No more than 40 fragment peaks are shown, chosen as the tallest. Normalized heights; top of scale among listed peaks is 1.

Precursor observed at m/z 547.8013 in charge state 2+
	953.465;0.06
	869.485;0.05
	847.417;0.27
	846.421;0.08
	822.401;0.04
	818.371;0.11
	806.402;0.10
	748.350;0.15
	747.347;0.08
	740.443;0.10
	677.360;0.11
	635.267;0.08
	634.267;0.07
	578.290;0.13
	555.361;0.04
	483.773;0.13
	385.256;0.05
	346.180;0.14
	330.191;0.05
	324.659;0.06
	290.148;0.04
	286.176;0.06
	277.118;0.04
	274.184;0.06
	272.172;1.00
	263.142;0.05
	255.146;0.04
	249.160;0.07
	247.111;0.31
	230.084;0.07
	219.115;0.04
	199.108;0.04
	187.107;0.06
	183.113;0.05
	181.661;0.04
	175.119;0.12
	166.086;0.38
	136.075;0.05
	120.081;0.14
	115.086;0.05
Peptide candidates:
1. GAPEGQAVPLR [0.85]
2. GAPEGQAVLPR [0.05]
PTMs: none | Formula: C47H79N15O15 | Monoisotopic mass: 1093.5880 Da | Precursor error: +0.0 ppm | Explained intensity: 10% | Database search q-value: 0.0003 | Source protein: DUF2332 domain-containing protein (Rv0690c, I6Y4G1) | Location: 52-62 | Taxon: Mycobacterium tuberculosis | Precursor neutral mass: 1093.588 Da
Explained peaks for the first candidate: y9++ at 483.773 | y1 at 175.119 | y7 at 740.443 | y8 at 869.485 | y3 at 385.256 | y5 at 555.361
Probably mixed in: AAFEVSQTSR (2+, m/z 548.28): b3 at 290.148 | y5 at 578.290 | y6 at 677.360 | y7 at 806.402 | y8 at 953.465

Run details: Origin (species): Mycobacterium tuberculosis H37Rv. The proteins were cleaved with trypsin. What were the spectra measured on? Orbitrap Eclipse.